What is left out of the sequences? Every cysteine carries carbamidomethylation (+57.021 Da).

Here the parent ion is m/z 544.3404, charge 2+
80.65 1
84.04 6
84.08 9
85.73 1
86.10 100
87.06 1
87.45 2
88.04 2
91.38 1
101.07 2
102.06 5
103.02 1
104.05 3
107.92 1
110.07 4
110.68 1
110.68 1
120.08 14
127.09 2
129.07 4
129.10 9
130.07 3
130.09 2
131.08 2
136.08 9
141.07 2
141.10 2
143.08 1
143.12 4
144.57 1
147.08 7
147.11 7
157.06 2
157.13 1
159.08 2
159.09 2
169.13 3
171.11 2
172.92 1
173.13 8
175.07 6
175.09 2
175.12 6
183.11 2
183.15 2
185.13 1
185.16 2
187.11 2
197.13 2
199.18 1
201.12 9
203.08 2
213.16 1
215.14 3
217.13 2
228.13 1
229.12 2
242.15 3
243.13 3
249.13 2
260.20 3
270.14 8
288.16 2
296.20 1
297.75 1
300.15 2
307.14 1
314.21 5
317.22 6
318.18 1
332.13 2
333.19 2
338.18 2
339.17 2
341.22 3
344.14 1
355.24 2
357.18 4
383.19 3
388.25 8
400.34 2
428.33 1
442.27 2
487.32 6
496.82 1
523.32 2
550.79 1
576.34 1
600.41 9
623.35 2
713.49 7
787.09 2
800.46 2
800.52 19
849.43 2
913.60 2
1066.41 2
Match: TVSVTINLIK [55%]; TVVSTINLIK [15%]
The order of two neighbouring residues is in doubt.
Peak labels under the best match: 86.10 (L/I immonium) | 800.52 (y7) | 129.10 (y1-H2O) | 600.41 (y5) | 201.12 (b2) | 84.08 (K-NH3 immonium) | 173.13 (a2) | 270.14 (b3-H2O) | 147.11 (y1) | 487.32 (y4) | 314.21 (int(VTI)) | 215.14 (int(TI)) | 260.20 (y2) | 341.22 (int(INL)) | 130.09 (y1-NH3) | 183.11 (b2-H2O) | 187.11 (int(VS)) | 197.13 (int(TI-H2O)) | 288.16 (b3) | 442.27 (int(TINL)) | 228.13 (int(IN)) | 296.20 (int(VTI-H2O)) | 87.06 (N immonium)

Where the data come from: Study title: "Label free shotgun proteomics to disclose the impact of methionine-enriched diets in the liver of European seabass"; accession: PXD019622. The origin of the sample is Dicentrarchus labrax. Recorded for this sample: material: liver; time: 85 days of feeding. Digestion enzyme: trypsin. The experiment used Q Exactive as its mass spectrometer.